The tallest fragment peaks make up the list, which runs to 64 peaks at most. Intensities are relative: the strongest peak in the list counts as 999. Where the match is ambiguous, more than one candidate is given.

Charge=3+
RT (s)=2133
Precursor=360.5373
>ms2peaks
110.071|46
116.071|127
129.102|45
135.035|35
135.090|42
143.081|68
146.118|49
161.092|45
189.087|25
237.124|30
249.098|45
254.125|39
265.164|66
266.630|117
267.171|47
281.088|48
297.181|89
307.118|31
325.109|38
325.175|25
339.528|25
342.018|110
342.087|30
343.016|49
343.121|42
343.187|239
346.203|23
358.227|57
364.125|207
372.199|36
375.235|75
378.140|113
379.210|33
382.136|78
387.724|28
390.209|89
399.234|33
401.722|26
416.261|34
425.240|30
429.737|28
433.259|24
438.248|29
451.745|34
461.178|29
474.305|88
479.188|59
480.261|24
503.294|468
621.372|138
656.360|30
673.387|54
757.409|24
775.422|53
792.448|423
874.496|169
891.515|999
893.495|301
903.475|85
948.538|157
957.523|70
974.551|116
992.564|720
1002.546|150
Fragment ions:
- y3, 375.235
- y4, 474.305
- y5, 621.372
- y7, 891.515
- y8, 992.564
- b2, 189.087
- y7-NH3, 874.496
- y8-H2O, 974.551
- a2, 161.092
- int(TNR), 372.199
Candidate: STNRFVRTV - 99%
Molecular formula: C46H78N16O14
Monoisotopic mass: 1078.5883 Da
Error: +1.6 ppm
Explained intensity: 36%
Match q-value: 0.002
From protein: Cytoplasmic FMR1-interacting protein 1 (CYFIP1, Q7L576)
Protein positions: 860-868
Species: Homo sapiens
Order taken from the database: N3-R4, R7-V9
Further peaks fit a co-eluting peptide: EHDPVSQRL, charge 3, m/z 360.85; its peaks: b3 382.136, y3 416.261, b4 479.188, y4 503.294

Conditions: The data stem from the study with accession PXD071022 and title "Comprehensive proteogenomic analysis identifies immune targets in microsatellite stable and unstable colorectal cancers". The sample derives from Homo sapiens. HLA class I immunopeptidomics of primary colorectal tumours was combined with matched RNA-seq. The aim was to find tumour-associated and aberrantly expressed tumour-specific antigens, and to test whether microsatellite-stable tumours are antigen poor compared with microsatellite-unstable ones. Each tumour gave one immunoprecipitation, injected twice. Sample details: material: primary tumor tissue (colon); clinical group: colorectal adenocarcinoma; extract: HLA class I peptides (W6/32 immunoprecipitation). No protease step here; the peptides were measured undigested. Source instrument: Orbitrap Ascend.